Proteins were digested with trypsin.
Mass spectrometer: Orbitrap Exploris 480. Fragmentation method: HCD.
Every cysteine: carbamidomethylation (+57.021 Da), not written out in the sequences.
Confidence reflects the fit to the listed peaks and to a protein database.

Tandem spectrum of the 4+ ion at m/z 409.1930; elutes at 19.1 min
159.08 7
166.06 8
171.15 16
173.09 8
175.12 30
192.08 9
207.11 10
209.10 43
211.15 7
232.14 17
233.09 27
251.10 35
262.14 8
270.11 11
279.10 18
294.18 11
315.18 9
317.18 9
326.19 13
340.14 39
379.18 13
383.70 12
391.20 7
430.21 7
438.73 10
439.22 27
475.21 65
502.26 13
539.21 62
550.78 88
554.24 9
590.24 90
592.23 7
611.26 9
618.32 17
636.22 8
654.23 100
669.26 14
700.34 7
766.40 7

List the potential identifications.
  AHMVDDAQN(+0.98)NRPHK - strong
  AHMVDDAQNN(+0.98)RPHK - very weak
Same sequence; the site is what is uncertain.

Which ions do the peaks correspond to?
326.19 -> y5++ | 766.40 -> y6 +N(+0.98) | 383.70 -> y6++ | 209.10 -> b2 +AH | 340.14 -> b3 +M | 439.22 -> b4 +V | 554.24 -> b5 +D | 669.26 -> b6 +D

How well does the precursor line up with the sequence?
+0.1 ppm, based on a calculated m/z of 409.1929.

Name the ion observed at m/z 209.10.
m/z 209.10: b2, the first 2 residues (AH), charge 1+.